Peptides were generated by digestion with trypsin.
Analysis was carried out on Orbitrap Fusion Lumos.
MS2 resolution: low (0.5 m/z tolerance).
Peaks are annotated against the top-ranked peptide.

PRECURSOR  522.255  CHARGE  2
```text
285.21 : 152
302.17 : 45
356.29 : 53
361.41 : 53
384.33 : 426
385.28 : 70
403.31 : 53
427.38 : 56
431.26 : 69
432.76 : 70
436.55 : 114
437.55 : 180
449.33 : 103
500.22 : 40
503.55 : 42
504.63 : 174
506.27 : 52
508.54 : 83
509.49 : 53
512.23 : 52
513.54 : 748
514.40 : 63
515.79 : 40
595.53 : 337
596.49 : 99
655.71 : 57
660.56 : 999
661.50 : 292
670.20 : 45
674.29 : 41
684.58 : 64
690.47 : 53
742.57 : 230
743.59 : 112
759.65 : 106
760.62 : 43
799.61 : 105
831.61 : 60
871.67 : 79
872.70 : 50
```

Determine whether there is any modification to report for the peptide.
No modification to report.

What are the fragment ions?
y3+ +TIK: 361.41
y4+ +F: 508.54
y5+ +S: 595.53
y6+ +F: 742.57
y7+ +E: 871.67
y7++: 436.55
b3+ +GDE: 302.17
b4+ +F: 449.33
b3-NH3+: 285.21
b4-H2O+: 431.26
parent-H2O++: 513.54
y5+ 13C: 596.49
y6+ 13C: 743.59
y7+ 13C: 872.70

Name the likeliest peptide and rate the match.
GDEFSFTIK
How sure: 99%

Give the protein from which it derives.
Pyruvate kinase (SELMODRAFT_428921, D8T4F9), residues 192 to 200 (other genes whose proteins hold it: 1).